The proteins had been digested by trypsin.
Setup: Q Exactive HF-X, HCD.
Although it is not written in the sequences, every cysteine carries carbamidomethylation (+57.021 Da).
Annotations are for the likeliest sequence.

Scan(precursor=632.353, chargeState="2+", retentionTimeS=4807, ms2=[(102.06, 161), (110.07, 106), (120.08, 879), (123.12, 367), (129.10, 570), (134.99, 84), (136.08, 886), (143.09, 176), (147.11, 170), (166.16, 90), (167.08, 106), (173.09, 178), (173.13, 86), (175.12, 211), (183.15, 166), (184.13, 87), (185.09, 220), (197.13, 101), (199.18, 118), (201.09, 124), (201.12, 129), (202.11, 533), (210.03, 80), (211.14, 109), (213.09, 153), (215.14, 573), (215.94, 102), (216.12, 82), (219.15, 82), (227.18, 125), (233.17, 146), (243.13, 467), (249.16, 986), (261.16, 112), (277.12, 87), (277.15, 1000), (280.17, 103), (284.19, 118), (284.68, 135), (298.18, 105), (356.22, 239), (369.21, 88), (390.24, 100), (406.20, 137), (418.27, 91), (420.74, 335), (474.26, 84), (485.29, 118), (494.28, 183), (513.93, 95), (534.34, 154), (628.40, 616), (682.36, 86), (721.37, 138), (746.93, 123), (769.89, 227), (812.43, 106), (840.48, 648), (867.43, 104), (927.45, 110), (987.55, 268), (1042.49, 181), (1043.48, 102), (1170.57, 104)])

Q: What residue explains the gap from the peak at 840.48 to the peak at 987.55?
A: Peak-to-peak difference 147.07; matches phenylalanine (F), residue mass 147.07.

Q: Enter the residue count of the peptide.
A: 11 residues long.

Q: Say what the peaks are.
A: 147.11 [y1+ +K] | 418.27 [y4+ +GTL] | 628.40 [y6+ +PI] | 840.48 [y8+ +PD] | 420.74 [y8++] | 987.55 [y9+ +F] | 494.28 [y9++] | 277.15 [b2+ +YL] | 129.10 [y1-H2O+] | 249.16 [a2+] | 183.15 [internal PI-CO] | 185.09 [internal PD-CO] | 197.13 [internal TL-H2O] | 211.14 [internal PI] | 213.09 [internal PD] | 215.14 [internal TL] | 233.17 [internal LF-CO] | 261.16 [internal LF] | 369.21 [internal PIGT] | 120.08 [F immonium] | 136.08 [Y immonium]

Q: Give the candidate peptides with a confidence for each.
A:
#1 YLFPDPIGTLK - 99%

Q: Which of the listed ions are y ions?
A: y1, y4, y6, y8 and y9.

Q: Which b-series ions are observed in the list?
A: b2.